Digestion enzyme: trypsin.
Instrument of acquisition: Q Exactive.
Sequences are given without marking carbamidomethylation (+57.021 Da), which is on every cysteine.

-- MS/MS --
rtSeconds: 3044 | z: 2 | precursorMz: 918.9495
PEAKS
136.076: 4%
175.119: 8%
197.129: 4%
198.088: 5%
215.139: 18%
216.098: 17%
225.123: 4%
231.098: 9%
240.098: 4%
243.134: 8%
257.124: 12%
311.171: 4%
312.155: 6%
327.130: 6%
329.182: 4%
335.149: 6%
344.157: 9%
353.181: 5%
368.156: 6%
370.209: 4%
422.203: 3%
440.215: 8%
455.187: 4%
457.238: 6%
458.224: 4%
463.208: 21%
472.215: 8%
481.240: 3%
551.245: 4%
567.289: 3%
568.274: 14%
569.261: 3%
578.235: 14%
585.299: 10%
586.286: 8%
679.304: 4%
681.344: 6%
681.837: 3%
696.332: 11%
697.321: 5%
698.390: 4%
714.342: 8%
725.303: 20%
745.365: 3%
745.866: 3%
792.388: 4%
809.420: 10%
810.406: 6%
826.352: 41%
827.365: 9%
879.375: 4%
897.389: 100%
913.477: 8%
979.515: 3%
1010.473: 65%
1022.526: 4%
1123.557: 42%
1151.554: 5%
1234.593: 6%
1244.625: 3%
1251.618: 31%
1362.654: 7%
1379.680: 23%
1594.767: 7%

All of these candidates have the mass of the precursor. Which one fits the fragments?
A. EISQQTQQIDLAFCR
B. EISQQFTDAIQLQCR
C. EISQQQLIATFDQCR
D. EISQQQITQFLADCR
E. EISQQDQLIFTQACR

Choice C (EISQQQLIATFDQCR). Matched b and y ion counts: 9 for A, 9 for B, 16 for C, 11 for D and 8 for E.

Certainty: very strong
Annotation: y1+ = 175.119, internal SQ-H2O = 198.088, a2+ = 215.139, internal SQ = 216.098, b2-H2O+ = 225.123, b2+ = 243.134, internal QQ = 257.124, internal ISQ-H2O = 311.171, b3-H2O+ = 312.155, internal ISQ = 329.182, y2+ = 335.149, internal SQQ = 344.157, internal QQL = 370.209, b4-H2O+ = 440.215, internal ISQQ = 457.238, b4+ = 458.224, y3+ = 463.208, internal SQQQ = 472.215, b5-H2O+ = 568.274, b5-NH3+ = 569.261, y4+ = 578.235, b5+ = 586.286, b6-H2O+ = 696.332, b6-NH3+ = 697.321, b6+ = 714.342, y5+ = 725.303, y12-H2O++ = 745.365, y12-H2O++ isotope = 745.866, b7-H2O+ = 809.420, b7-NH3+ = 810.406, y6+ = 826.352, y6+ isotope = 827.365, y7-H2O+ = 879.375, y7+ = 897.389, y8+ = 1010.473, y9+ = 1123.557, y10-NH3+ = 1234.593, y10+ = 1251.618, y11-NH3+ = 1362.654, y11+ = 1379.680, y13+ = 1594.767